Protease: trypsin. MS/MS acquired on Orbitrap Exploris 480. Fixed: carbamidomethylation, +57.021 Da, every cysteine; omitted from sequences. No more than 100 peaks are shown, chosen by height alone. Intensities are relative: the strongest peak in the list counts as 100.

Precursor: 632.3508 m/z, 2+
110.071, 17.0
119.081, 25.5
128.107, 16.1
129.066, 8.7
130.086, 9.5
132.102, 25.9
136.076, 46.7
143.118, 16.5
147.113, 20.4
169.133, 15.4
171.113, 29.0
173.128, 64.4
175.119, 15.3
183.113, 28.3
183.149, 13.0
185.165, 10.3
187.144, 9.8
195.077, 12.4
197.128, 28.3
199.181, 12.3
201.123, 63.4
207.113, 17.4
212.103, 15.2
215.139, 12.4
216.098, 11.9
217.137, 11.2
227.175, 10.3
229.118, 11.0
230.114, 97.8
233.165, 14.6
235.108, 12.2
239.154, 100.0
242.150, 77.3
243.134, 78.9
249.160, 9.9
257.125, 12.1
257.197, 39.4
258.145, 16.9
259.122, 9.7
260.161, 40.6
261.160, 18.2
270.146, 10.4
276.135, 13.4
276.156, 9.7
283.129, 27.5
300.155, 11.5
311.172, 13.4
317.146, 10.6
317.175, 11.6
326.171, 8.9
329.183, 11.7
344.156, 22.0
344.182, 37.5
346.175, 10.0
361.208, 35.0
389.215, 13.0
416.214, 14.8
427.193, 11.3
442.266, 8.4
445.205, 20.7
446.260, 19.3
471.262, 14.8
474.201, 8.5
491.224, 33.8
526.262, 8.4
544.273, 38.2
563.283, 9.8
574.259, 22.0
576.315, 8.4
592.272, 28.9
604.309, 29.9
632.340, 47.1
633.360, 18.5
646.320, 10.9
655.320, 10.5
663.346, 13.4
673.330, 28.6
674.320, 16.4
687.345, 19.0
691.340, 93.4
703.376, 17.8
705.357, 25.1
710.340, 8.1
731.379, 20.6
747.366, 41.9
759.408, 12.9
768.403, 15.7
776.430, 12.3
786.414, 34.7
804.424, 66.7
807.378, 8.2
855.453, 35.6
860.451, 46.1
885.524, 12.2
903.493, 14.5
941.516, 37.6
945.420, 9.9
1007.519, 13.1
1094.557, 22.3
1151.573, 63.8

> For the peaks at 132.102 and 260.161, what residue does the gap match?
The gap comes to 128.059. The residue that fits is glutamine (Q), residue mass 128.059.

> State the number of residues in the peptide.
12 residues.

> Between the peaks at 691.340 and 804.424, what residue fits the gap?
Observed difference: 113.084. Matching residue: leucine or isoleucine (L/I). Residue mass: 113.084.

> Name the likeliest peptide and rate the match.
1) VTSGAQFIVTQL [confident]

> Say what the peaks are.
y1 +L at 132.102, y2 +Q at 260.161, y3 +T at 361.208, b2 +VT at 201.123, b5 +SGA at 416.214, b6 +Q at 544.273, b7 +F at 691.340, b8 +I at 804.424, b9 +V at 903.493, y2-H2O at 242.150, y2-NH3 at 243.134, y3-NH3 at 344.182, y4-H2O at 442.266, b2-H2O at 183.113, b3-H2O at 270.146, b6-H2O at 526.262, b7-H2O at 673.330, b7-NH3 at 674.320, b8-H2O at 786.414, a2 at 173.128, a7 at 663.346, a8 at 776.430, internal SGA at 216.098, internal GAQ at 257.125, internal VTQ-H2O at 311.172, internal TSGA at 317.146, internal VTQ at 329.183, internal SGAQ at 344.156, internal QFI at 389.215

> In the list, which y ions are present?
y1, y2 and y3.

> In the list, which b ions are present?
b2, b5, b6, b7, b8 and b9.

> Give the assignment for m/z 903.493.
Ion b9 is the peak at m/z 903.493: the first 9 residues (VTSGAQFIV), charge 1+.